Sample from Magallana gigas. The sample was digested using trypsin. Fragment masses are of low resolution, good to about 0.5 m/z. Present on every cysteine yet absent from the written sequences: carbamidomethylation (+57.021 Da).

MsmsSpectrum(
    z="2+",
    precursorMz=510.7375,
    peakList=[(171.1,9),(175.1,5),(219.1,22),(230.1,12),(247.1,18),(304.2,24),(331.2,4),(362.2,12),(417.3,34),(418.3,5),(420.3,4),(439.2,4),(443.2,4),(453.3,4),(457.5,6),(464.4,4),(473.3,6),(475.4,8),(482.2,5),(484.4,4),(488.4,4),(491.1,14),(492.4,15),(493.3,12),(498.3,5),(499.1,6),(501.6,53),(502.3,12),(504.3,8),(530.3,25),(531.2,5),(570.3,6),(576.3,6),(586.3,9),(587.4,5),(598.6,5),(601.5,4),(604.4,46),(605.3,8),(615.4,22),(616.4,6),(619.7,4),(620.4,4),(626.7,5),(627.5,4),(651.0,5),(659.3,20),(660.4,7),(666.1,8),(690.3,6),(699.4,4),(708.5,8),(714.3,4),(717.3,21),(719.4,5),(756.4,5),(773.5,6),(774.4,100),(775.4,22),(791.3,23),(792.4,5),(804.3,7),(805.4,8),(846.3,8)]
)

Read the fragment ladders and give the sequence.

Precursor: m/z 510.7375; charge: 2+; neutral mass: 1019.460 Da.

y ions: C-terminus first, starting mass water plus a proton (19.018):
y1 175.1: +156.1 = R
y2 304.2: +129.1 = E
y3 417.3: +113.1 = L/I
y4 530.3: +113.0 = L/I
y5 659.3: +129.0 = E
y6 774.4: +115.1 = D
From the last y ion up to MH+: 246.1 = a gap (could be D + M, or F + V, or M(+15.99) + V, in either order)

b series | from N-terminus | start H+ (1.007):
b2 247.1: +246.1 = a gap (could be D + M, or F + V, or M(+15.99) + V, in either order)
b3 362.2: +115.1 = D
b4 491.1: +128.9 = E
b5 604.4: +113.3 = L/I
b6 717.3: +112.9 = L/I
b7 846.3: +129.0 = E
Beyond the last b ion, up to the whole peptide (MH+, less water): 156.2 = R

That gives <gap 246.1>DELLER; these steps do not settle the rest. L = Leu or Ile.

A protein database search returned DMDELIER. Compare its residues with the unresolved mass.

Gap 246.1 -> DM (246.067)
Total: 1019.459 Da calculated, 1019.460 Da from the precursor.

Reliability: high, 99%
Annotation: 175.1 (y1); 219.1 (a2); 247.1 (b2); 304.2 (y2); 362.2 (b3); 417.3 (y3); 418.3 (y3 M+1); 491.1 (b4); 501.6 (precursor-H2O++); 530.3 (y4); 531.2 (y4 M+1); 576.3 (a5); 586.3 (b5-H2O); 587.4 (b5-H2O M+1); 604.4 (b5); 605.3 (b5 M+1); 659.3 (y5); 660.4 (y5 M+1); 717.3 (b6); 756.4 (y6-H2O); 774.4 (y6); 775.4 (y6 M+1); 846.3 (b7)